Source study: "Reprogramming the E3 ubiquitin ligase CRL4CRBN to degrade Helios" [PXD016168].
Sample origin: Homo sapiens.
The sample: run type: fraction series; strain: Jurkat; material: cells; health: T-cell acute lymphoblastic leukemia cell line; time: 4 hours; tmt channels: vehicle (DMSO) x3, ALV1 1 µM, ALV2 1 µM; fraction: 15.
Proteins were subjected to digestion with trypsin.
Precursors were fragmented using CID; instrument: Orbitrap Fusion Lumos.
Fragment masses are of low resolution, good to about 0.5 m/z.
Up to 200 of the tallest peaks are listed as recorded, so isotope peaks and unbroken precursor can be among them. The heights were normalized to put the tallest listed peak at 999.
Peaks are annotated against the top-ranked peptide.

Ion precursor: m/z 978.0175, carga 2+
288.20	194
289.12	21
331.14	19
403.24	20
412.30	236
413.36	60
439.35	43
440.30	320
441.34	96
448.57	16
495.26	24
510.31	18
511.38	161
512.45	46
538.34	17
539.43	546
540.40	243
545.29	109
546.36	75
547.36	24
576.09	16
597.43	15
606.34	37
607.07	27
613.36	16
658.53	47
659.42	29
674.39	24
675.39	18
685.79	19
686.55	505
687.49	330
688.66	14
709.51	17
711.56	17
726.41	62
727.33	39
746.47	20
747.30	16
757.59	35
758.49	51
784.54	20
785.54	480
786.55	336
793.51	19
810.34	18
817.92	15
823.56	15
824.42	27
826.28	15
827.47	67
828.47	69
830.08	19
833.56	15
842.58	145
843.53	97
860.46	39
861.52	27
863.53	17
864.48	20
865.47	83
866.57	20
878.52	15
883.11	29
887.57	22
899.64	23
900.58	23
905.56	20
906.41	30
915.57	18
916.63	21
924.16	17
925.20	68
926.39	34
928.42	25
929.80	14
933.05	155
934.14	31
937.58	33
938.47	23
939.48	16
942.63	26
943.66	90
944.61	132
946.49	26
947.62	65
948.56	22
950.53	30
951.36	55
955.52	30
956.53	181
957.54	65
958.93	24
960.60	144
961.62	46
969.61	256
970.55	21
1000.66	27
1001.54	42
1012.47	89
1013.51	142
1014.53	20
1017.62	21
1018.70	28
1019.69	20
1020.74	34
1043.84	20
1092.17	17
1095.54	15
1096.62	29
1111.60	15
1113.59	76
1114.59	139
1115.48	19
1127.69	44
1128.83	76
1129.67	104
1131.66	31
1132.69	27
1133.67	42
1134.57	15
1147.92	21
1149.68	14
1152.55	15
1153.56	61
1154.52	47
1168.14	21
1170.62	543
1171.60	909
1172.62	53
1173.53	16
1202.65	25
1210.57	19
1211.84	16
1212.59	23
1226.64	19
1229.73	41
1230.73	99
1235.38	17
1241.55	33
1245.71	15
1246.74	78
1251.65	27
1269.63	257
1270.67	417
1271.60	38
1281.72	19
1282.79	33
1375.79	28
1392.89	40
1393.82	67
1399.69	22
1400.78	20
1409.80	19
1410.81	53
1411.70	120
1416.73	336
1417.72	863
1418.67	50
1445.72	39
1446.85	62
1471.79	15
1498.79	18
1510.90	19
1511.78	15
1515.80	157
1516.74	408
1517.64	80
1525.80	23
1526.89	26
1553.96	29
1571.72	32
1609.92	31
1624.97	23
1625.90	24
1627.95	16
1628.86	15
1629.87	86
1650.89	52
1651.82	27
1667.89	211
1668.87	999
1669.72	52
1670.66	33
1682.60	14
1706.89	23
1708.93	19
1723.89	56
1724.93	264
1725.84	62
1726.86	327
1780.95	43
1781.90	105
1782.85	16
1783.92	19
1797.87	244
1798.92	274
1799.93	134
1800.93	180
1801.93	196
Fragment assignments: 288.20 (y2 +LR) | 726.41 (y5 +YC(cam)D) | 827.47 (y6 +T) | 955.52 (y7 +Q) | 1012.47 (y8 +G) | 1113.59 (y9 +T) | 1170.62 (y10 +G) | 1269.63 (y11 +V) | 1416.73 (y12 +F) | 1515.80 (y13 +V) | 440.30 (b2 +(tmt)-PI) | 539.43 (b3 +V) | 686.55 (b4 +F) | 785.54 (b5 +V) | 842.58 (b6 +G) | 943.66 (b7 +T) | 1000.66 (b8 +G) | 1128.83 (b9 +Q) | 1229.73 (b10 +T) | 1392.89 (b11 +Y) | 1667.89 (b13 +C(cam)D) | 1780.95 (b14 +L) | 545.29 (y4-H2O) | 1153.56 (y10-NH3) | 1251.65 (y11-H2O) | 1399.69 (y12-NH3) | 1375.79 (b11-NH3) | 1650.89 (b13-NH3) | 412.30 (a2) | 511.38 (a3) | 658.53 (a4) | 757.59 (a5) | 441.34 (b2 iso1) | 540.40 (b3 iso1) | 843.53 (b6 iso1) | 1154.52 (y10-NH3 iso1) | 1400.78 (y12-NH3 iso1) | 1651.82 (b13-NH3 iso1)
Call: (tmt)-PIVFVGTGQTYC(cam)DLR
Chance of being right: 99%
PTMs: a TMT 6/10/11-plex tag on the N-terminus and carbamidomethylation on C12
Molecular formula: C85[13C]4H140N21[15N]O25S
Calculated mass: 1954.0185 Da
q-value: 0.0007
Observed mass: 1954.020 Da